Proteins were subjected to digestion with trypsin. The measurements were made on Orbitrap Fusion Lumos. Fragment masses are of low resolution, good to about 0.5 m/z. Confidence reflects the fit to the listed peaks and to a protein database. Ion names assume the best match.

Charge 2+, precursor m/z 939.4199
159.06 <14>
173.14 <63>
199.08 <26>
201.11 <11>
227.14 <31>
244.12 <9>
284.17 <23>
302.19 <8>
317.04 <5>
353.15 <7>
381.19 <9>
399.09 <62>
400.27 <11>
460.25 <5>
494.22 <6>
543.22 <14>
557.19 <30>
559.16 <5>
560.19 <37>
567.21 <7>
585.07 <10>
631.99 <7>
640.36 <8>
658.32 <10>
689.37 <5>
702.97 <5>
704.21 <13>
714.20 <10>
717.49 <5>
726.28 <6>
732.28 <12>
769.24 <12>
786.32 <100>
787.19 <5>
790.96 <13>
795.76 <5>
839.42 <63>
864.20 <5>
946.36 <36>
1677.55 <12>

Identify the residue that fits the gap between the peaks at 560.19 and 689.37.
The match is glutamate (E): gap 129.18, residue mass 129.04.

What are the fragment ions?
244.12 [y2]; 560.19 [y4]; 689.37 [y5]; 786.32 [y6]; 946.36 [y7]; 640.36 [y9^2]; 726.28 [y11^2]; 790.96 [y12^2]; 1677.55 [y13]; 839.42 [y13^2]; 201.11 [b2]; 227.14 [y2-17]; 543.22 [y4-17]; 769.24 [y6-17]; 717.49 [y11-18^2]; 173.14 [a2]; 399.09 [a4]; 159.06 [imm. W]; 787.19 [y6 iso1]

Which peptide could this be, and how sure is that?
TVPEGDWFC[+57.0215]PEC[+57.0215]RPK [0.99]

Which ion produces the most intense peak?
At m/z 786.32 the ion is y6, which denotes the last 6 residues (PECRPK), charge 1+.

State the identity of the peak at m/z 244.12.
The identity of the m/z 244.12 peak is y2: the last 2 residues (PK), charge 1+.

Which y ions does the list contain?
y2, y4, y5, y6, y7, y9, y11, y12 and y13.

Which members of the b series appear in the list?
b2.